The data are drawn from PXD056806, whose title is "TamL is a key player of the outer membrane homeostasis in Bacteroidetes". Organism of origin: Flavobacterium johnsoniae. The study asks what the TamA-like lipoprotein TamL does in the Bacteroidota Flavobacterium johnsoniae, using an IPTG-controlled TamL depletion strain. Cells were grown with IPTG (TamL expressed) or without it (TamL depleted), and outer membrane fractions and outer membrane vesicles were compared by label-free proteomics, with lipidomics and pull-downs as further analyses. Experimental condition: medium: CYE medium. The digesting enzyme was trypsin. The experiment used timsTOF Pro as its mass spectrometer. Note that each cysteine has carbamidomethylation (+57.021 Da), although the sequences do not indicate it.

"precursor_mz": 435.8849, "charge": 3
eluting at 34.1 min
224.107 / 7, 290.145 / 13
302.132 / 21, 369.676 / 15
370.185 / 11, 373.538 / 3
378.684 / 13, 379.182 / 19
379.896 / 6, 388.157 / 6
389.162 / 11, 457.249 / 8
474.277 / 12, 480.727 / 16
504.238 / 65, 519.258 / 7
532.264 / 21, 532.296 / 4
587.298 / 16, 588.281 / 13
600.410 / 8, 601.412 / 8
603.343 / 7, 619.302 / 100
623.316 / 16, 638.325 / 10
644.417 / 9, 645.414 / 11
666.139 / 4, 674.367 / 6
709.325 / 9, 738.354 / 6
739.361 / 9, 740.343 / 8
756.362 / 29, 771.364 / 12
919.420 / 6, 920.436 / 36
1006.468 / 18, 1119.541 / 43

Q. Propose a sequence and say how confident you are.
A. SVISYHSLEDR
Chance of being right: 99%

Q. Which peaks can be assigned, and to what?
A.
* 290.145 = y2
* 369.676 = y6-H2O 2+
* 378.684 = y6 2+
* 619.302 = y5
* 738.354 = y6-H2O
* 756.362 = y6
* 919.420 = y7
* 1119.541 = y9